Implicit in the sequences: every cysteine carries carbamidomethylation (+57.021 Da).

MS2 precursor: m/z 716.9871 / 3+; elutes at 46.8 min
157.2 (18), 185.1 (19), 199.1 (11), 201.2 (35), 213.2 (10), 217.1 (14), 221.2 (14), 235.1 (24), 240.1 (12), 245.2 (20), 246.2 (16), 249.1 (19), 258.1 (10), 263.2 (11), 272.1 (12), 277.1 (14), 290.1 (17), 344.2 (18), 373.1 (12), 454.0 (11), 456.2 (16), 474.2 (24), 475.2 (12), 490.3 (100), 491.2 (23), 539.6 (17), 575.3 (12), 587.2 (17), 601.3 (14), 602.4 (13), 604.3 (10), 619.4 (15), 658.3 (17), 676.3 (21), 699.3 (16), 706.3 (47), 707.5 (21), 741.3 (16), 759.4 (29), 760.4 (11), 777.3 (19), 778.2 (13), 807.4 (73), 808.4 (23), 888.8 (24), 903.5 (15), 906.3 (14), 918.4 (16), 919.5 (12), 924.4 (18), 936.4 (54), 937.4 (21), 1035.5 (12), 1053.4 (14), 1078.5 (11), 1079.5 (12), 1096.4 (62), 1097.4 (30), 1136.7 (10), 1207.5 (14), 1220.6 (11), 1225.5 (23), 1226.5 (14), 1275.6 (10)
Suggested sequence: EKDTMATFECETSEPFVK (0.99)
Modified residues: only the fixed ones; Formula: C92H141N21O34S2; Calculated monoisotopic mass: 2147.9391 Da; Precursor mass error: +0.2 ppm; Matched intensity: 62%; Precursor neutral mass: 2147.939 Da
Assignments: 490.3 -> y4, 807.4 -> y7, 1096.4 -> y9, 936.4 -> y8, 706.3 -> y6, 1097.4 -> y9 iso1, 759.4 -> b7-H2O, 888.8 -> y15 2+, 474.2 -> b4, 1225.5 -> y10, 808.4 -> y7 iso1, 491.2 -> y4 iso1, 707.5 -> y6 iso1, 676.3 -> b6, 937.4 -> y8 iso1, 777.3 -> b7, 924.4 -> b8, 658.3 -> b6-H2O, 587.2 -> b5-H2O, 918.4 -> y8-H2O, 456.2 -> b4-H2O, 619.4 -> y5, 1053.4 -> b9, 1226.5 -> y10 iso1, 601.3 -> y5-H2O, 1207.5 -> y10-H2O, 373.1 -> b3, 919.5 -> y8-H2O iso1, 240.1 -> b2-H2O, 760.4 -> b7-H2O iso1, 258.1 -> b2

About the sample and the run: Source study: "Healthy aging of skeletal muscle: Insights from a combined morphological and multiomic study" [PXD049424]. Sample source (organism): Homo sapiens. Sample details: material: skeletal muscle biopsy; clinical group: healthy (no neuromuscular disorder); extract: whole tissue protein lysate, tryptic digest. Proteolysis: trypsin. Instrument and fragmentation method: Orbitrap Fusion Lumos, HCD. The fragment scans are low resolution (about ±0.5 m/z).